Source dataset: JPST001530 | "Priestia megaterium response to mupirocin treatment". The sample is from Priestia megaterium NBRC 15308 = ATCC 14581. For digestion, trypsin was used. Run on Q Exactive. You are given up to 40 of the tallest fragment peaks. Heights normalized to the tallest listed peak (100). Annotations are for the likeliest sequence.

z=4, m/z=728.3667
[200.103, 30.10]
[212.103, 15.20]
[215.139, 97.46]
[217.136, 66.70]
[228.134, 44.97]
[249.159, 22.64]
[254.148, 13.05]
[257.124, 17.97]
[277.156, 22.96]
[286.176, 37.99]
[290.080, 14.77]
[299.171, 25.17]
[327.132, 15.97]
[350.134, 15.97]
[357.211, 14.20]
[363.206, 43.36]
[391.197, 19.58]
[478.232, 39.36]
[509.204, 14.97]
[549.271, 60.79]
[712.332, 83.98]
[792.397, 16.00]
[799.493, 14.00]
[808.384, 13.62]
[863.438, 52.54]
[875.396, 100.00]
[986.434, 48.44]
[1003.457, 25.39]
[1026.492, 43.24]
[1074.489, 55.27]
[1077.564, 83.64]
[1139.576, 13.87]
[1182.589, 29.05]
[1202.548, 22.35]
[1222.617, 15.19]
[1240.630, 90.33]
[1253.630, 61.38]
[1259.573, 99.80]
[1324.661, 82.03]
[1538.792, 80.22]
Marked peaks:
m/z 875.396: y7
m/z 1259.573: y12
m/z 215.139: b2
m/z 1240.630: b12
m/z 712.332: y6
m/z 1077.564: b11
m/z 1538.792: b15
m/z 549.271: y5
m/z 1074.489: y9
m/z 986.434: y8-NH3
m/z 228.134: internal LN
m/z 363.206: y3
m/z 478.232: y4
m/z 286.176: b3
m/z 200.103: internal AQ
m/z 1003.457: y8
m/z 299.171: internal LNA
m/z 277.156: internal YL
m/z 249.159: internal YL-CO
m/z 1202.548: y11
m/z 391.197: internal YLN
m/z 257.124: internal GGAA
m/z 327.132: internal YY
m/z 350.134: internal YAD
m/z 1222.617: b12-H2O
m/z 290.080: internal ADC
m/z 357.211: b4
Best match: TLAALQEHGGVYLNAIGGAAQYYADCIK 99%
Monoisotopic mass: 2909.4382 Da
Precursor mass error: -0.2 ppm
Protein match: Fumarate hydratase class I (BG04_2678, A0A0B6ASM6)
Residues: 428-455
Taxon: Priestia megaterium